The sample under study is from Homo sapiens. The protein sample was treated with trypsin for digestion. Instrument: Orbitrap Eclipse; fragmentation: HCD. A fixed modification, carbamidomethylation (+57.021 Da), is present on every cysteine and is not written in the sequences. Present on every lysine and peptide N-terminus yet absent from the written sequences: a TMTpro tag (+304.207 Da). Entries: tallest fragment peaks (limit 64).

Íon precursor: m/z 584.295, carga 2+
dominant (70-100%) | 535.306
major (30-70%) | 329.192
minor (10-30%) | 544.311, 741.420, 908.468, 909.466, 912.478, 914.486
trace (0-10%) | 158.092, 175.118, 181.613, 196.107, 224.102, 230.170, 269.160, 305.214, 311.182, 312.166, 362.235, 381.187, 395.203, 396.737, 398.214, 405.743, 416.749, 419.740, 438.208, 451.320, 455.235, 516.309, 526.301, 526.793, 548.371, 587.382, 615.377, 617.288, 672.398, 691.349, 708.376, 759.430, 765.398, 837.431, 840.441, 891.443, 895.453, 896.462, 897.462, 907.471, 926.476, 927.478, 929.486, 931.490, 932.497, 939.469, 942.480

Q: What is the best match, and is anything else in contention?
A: GPGVGS[+79.9663]PGR, 99%

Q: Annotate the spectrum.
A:
535.306 parent-H3PO4^2
329.192 y3
741.420 b6-H3PO4
175.118 y1
615.377 b4
362.235 b1
708.376 y8-H3PO4
516.309 b3
587.382 a4
312.166 y3-NH3
455.235 y5-H3PO4
672.398 b5
305.214 intact tag
398.214 y4-H3PO4
158.092 y1-NH3
311.182 y3-H2O

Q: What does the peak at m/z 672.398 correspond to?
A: That's b5 at m/z 672.398, in other words the first 5 residues (GPGVG), charge 1+.

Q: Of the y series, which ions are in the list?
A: y1 and y3.

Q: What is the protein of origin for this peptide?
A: Rho guanine nucleotide exchange factor 25 (ARHGEF25, Q86VW2), residues 496 to 504.

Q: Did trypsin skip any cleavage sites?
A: None present.